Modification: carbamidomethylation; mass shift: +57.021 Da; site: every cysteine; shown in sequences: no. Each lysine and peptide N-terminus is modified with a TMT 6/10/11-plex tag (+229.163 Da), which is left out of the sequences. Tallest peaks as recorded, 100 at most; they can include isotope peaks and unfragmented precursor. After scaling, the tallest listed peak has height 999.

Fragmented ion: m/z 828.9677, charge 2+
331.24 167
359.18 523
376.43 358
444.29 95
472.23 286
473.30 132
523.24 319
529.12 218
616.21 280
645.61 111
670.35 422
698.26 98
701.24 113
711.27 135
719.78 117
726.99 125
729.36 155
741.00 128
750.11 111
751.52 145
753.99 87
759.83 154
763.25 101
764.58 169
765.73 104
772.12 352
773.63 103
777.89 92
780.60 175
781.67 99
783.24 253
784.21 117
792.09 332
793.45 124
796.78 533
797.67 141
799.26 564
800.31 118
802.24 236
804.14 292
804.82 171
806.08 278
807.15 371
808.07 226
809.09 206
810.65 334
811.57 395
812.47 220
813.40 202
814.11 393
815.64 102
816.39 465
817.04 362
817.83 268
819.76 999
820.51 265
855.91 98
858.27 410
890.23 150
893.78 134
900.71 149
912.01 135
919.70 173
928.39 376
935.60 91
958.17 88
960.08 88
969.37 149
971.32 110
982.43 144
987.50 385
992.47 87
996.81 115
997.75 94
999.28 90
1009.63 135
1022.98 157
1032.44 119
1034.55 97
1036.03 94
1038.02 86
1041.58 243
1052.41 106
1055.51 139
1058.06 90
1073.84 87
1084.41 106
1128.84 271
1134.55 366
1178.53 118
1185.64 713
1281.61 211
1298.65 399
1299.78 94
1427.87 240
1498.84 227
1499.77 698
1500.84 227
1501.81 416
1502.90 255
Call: EIGSLEEFFK (almost certain)
Mods: only the fixed ones
Elemental formula: C72[13C]8H123N13[15N]2O22
Precursor mass error: +1.9 ppm
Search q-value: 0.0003
Measured neutral mass: 1655.921 Da
Stretches of unproven order: none
Identified fragments: 523.24 y(2) | 670.35 y(3) | 799.26 y(4) | 928.39 y(5) | 1041.58 y(6) | 1185.64 y(8) | 1298.65 y(9) | 359.18 b(1) | 472.23 b(2) | 529.12 b(3) | 616.21 b(4) | 729.36 b(5) | 858.27 b(6) | 987.50 b(7) | 1134.55 b(8) | 1281.61 b(9) | 711.27 b(5)-18 | 969.37 b(7)-18 | 331.24 a(1) | 444.29 a(2) | 819.76 parent-18(2+) | 800.31 y(4) iso1 | 1299.78 y(9) iso1

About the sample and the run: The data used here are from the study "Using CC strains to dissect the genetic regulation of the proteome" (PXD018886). Organism: Mus musculus. Conditions of this sample: material: liver; strain: Collaborative Cross inbred strains (mixed); mixed: 10 Collaborative Cross mice of both sexes plus pooled reference channel. Cleaved with trypsin. Fragmentation: CID; instrument: Orbitrap Fusion Lumos. Expect fragment mass errors of up to 0.5 m/z.